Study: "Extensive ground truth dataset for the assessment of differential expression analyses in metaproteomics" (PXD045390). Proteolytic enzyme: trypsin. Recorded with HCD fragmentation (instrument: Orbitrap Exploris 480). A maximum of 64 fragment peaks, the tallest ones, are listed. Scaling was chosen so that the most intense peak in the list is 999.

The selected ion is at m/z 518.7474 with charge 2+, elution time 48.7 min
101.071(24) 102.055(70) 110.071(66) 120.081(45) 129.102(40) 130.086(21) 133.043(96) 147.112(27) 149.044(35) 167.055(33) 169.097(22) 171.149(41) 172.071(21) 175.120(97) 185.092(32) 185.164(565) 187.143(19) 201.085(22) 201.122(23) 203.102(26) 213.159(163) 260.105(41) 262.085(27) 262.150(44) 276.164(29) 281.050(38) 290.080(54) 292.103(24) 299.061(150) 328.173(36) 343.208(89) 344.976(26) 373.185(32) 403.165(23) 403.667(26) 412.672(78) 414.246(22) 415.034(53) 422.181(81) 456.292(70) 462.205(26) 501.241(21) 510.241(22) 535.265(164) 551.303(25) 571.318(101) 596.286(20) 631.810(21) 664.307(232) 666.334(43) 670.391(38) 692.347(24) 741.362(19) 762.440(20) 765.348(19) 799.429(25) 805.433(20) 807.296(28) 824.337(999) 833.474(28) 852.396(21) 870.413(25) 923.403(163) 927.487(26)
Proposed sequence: IVC(+57.02)ELC(+57.02)SR
Estimated probability: 0.99
Next best: none in contention
Modified residues: carbamidomethylation on C3 and carbamidomethylation on C6
Formula: C41H73N13O14S2
Monoisotopic mass: 1035.4841 Da
Precursor mass error: -3.7 ppm
Matched intensity: 65%
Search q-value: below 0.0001
Taxon: Rhizobium johnstonii
Precursor neutral mass: 1035.480 Da
Fragment annotation:
* 102.055 = imm(E)
* 133.043 = imm(C(cam))
* 175.120 = y1
* 185.164 = a2
* 213.159 = b2
* 260.105 = int. VC(+57.02)
* 262.085 = int. C(+57.02)E-CO
* 262.150 = y2
* 290.080 = int. C(+57.02)E
* 373.185 = b3
* 403.165 = int. C(+57.02)EL
* 403.667 = y6-H2O(2+)
* 412.672 = y6(2+)
* 422.181 = y3
* 462.205 = y7(2+)
* 535.265 = y4
* 664.307 = y5
* 824.337 = y6
* 923.403 = y7